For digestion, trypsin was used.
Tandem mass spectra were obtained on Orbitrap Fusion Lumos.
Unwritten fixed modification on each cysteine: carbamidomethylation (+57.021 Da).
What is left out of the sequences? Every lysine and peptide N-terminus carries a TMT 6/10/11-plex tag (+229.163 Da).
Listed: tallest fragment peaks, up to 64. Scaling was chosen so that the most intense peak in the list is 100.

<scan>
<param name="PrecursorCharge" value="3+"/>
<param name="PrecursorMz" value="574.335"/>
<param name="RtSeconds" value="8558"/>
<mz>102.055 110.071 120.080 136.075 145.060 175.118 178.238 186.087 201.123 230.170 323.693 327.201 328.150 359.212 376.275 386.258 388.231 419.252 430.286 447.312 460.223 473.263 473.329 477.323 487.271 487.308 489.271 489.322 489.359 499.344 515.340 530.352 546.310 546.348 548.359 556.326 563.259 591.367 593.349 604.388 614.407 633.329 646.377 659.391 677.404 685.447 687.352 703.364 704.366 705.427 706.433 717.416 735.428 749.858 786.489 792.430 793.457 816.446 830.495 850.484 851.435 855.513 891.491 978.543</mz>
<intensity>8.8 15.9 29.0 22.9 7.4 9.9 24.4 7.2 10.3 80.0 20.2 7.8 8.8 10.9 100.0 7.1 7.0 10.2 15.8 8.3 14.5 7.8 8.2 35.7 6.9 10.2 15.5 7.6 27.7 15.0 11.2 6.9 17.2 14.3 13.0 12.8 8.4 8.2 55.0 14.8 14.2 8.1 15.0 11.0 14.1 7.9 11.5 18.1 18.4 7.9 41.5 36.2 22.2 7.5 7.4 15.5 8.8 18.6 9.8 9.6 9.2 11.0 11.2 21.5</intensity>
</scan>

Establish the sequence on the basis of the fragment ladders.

The precursor's neutral mass is 1719.983 Da, given m/z 574.335 and charge 3+.

y-ion ladder, read starting at the C-terminus, from H2O plus a proton (19.018):
y1 376.275: +357.257 = K(+229.16)
y2 477.323: +101.048 = T
y3 548.359: +71.036 = A
y4 677.404: +129.045 = E
y5 792.430: +115.026 = D
y6 891.491: +99.061 = V
Remainder from the last y ion to MH+: 829.50 = a gap, not read here

Beginning at a proton (1.007), read the b ions from the N-terminus:
b? 386.258: +385.251 = tentatively R, or G + V, after taking off the terminal +229.16, order unknown
b? 499.344: +113.086 = L/I
b? 646.377: +147.033 = M(+15.99)
b? 717.416: +71.039 = A
b? 830.495: +113.079 = L/I

These steps get as far as [385.251 Da]LM[Oxidation]ALVDEATK, leaving the gaps open. Any L could be I.

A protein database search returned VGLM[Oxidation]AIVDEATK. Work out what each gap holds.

Gap 385.251 -> [TMT6plex]-VG (385.253)
Total: 1719.985 Da calculated, 1719.983 Da from the precursor.

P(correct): 99%
Explained peaks: y1 = 376.275, cleaved tag = 230.170, b5 = 717.416, y2 = 477.323, y5 = 792.430, b3 = 499.344, b4 = 646.377, y4 = 677.404, y3 = 548.359, y6 = 891.491, y4-H2O = 659.391, b6 = 830.495, immonium E = 102.055, b2 = 386.258, y3-H2O = 530.352